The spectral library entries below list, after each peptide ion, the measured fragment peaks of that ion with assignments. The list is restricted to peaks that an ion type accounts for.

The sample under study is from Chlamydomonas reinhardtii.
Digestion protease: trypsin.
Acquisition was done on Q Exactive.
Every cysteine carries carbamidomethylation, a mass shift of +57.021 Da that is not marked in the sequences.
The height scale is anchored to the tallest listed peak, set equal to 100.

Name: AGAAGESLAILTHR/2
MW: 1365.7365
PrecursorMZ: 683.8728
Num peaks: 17
396.199 1 y3-NH3
413.226 17 y3
457.202 9 b6
584.331 14 y11++
611.324 11 y12-NH3++
619.848 19 y12++
639.396 81 y5
648.366 22 y13++
675.375 19 parent-NH3++
710.433 100 y6
806.497 9 y7-NH3
823.510 18 y7
841.434 17 b10
910.544 10 y8
1021.576 5 y9-H2O
1039.583 32 y9
1096.606 28 y10
Est. probability: 99%

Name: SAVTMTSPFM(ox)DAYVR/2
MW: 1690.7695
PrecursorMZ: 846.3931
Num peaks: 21
359.197 41 b4
472.218 9 b5-H2O
475.736 15 y8-CH4SO++
507.739 14 y8++
508.282 10 y4
573.276 39 b6-H2O
591.269 13 b6
623.324 14 y5
658.294 15 y11-H2O++
660.306 9 b7-H2O
678.310 9 b7
708.811 10 y12-H2O++
717.820 14 y12++
837.887 13 parent-NH3++
996.465 7 y8-H2O
1014.462 100 y8
1101.502 25 y9
1184.558 14 y10-H2O
1202.545 78 y10
1333.570 14 y11
1434.662 15 y12
Est. probability: 99%